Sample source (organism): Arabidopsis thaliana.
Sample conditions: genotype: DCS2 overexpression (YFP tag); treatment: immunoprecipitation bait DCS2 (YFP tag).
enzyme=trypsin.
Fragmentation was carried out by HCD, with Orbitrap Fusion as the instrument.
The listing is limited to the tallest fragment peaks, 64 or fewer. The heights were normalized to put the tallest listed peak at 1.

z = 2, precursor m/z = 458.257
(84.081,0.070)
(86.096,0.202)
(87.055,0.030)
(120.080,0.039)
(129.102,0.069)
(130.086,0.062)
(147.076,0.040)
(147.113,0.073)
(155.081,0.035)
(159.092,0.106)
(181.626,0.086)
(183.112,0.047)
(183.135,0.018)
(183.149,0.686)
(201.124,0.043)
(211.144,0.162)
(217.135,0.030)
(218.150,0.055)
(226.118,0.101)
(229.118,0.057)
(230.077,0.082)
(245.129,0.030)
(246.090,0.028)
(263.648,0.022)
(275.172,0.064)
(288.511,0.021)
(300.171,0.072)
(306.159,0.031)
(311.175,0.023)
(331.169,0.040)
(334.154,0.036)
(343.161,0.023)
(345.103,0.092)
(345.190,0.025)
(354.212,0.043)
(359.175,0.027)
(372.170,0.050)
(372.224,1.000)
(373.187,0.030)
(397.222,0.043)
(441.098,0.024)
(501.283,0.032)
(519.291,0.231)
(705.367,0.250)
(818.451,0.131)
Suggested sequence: PLWFPGAK, 99%
Molecular formula: C47H66N10O9 | Theoretical neutral mass: 914.5014 Da | Cleavages seen: 7 of 7 | Measured neutral mass: 914.499 Da | Order not fixed by the main ion series: none
Matched peaks: K-NH3 immonium (84.081), L/I immonium (86.096), F immonium (120.080), y(1)-H2O+ (129.102), y(1)-NH3+ (130.086), y(1)+ (147.113), PG internal (155.081), W immonium (159.092), a(2)+ (183.149), y(2)-NH3+ (201.124), b(2)+ (211.144), FP-CO internal (217.135), y(2)+ (218.150), PGA internal (226.118), FP internal (245.129), y(3)+ (275.172), LW internal (300.171), WF-CO internal (306.159), WF internal (334.154), y(4)-H2O+ (354.212), y(4)+ (372.224), FPGA internal (373.187), b(3)+ (397.222), y(5)+ (519.291), y(6)+ (705.367), y(7)+ (818.451)